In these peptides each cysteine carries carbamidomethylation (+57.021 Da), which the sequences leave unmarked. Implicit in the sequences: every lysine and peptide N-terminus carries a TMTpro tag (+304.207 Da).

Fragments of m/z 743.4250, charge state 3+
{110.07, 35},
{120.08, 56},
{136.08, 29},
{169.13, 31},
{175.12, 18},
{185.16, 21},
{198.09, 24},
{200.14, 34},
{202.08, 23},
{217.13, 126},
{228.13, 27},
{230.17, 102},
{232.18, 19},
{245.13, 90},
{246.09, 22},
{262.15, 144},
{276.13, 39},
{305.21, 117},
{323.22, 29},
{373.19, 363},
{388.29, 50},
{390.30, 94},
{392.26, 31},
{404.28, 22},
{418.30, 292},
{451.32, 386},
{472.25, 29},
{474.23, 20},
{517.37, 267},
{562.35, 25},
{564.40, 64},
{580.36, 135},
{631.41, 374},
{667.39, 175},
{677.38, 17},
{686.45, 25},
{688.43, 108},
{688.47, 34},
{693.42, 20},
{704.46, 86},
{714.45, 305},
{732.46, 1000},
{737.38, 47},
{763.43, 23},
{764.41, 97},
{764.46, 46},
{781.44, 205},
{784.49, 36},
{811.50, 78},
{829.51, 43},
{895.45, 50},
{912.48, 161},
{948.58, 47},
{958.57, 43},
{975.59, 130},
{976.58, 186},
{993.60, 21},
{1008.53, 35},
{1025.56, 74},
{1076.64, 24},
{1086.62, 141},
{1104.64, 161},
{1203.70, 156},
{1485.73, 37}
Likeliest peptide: IVNTPFQVLMNSEK (0.99)
Modified residues: only the fixed ones; Molecular formula: C88[13C]14H168N20[15N]4O28S; Calculated mass: 2227.2532 Da; Mass error: +0.0 ppm; Share of listed intensity explained: 83%; Protein: Transmembrane 9 superfamily member 4 (Tm9sf4, Q8BH24); Neutral mass: 2227.253 Da; Order not fixed by the main ion series: none
Annotation:
120.08  imm(F)
200.14  internal QV-28
202.08  internal NS
217.13  internal PF-28
228.13  internal QV
245.13  internal PF
246.09  internal MN
276.13  internal FQ
305.21  tag ion
373.19  internal PFQ
390.30  a1
418.30  b1
451.32  y1
472.25  internal PFQV
474.23  internal TPFQ
517.37  b2
562.35  y2-18
580.36  y2
631.41  b3
667.39  y3
704.46  a4
714.45  b4-18
732.46  b4
763.43  y4-18
764.41  y4-17
781.44  y4
811.50  b5-18
829.51  b5
895.45  y5-17
912.48  y5
948.58  a6
958.57  b6-18
976.58  b6
1008.53  y6-17
1025.56  y6
1076.64  a7
1086.62  b7-18
1104.64  b7
1203.70  b8

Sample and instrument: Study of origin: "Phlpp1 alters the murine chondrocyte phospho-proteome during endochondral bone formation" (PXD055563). The specimen is from Mus musculus. Recorded for this sample: material: chondrocytes; extract: total protein (unenriched); fraction: 09. The sample was digested using trypsin. Analysis was carried out on Orbitrap Fusion Lumos.